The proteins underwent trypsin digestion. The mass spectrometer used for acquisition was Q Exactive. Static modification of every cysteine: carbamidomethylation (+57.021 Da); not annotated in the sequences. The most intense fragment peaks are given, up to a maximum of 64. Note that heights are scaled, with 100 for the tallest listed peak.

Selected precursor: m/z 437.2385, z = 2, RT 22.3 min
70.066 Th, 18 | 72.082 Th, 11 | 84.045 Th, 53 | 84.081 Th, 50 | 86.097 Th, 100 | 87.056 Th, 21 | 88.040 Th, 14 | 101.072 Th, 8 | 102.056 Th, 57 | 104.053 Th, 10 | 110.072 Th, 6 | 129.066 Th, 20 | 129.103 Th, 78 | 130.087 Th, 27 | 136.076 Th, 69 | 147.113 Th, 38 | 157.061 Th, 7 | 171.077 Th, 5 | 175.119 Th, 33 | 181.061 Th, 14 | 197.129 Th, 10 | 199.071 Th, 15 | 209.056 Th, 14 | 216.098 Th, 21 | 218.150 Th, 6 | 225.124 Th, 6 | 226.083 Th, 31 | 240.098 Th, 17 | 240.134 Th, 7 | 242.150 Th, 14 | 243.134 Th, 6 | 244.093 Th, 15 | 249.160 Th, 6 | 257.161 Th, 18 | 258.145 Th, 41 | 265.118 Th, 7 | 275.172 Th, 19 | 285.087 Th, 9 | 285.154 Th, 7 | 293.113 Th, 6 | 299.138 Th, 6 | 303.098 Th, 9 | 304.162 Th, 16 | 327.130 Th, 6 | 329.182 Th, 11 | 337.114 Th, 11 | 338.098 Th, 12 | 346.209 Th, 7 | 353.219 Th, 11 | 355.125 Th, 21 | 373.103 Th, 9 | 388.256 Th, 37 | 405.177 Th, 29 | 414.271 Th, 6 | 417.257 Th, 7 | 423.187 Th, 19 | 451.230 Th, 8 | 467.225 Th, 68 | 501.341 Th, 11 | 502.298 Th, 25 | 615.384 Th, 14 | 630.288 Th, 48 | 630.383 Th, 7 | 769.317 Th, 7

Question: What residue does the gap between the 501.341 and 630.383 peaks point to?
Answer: Observed 129.042, residue mass 129.043, matched to glutamate (E).

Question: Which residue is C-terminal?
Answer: Residue: lysine (K).

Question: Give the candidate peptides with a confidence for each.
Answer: ENEIIQK
P(correct): 0.99
Could also be: nothing close

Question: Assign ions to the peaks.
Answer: [(84.045, "Imm-E-H2O"), (84.081, "Imm-K-NH3"), (86.097, "Imm-L/I"), (87.056, "Imm-N"), (101.072, "Imm-Q"), (102.056, "a1+"), (129.103, "y1-H2O+"), (130.087, "y1-NH3+"), (147.113, "y1+"), (216.098, "a2+"), (226.083, "b2-H2O+"), (244.093, "b2+"), (257.161, "y2-H2O+"), (258.145, "y2-NH3+"), (275.172, "y2+"), (355.125, "b3-H2O+"), (388.256, "y3+"), (501.341, "y4+"), (630.383, "y5+")]

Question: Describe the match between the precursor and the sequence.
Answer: The m/z calculates to 437.2374, so the error is +2.4 ppm.

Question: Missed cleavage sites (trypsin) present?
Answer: Missed sites: 0.

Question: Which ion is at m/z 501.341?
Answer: The peak at m/z 501.341 is the ion y4+, which here means the last 4 residues (IIQK), charge 1+.

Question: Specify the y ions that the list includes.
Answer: y1, y2, y3, y4 and y5.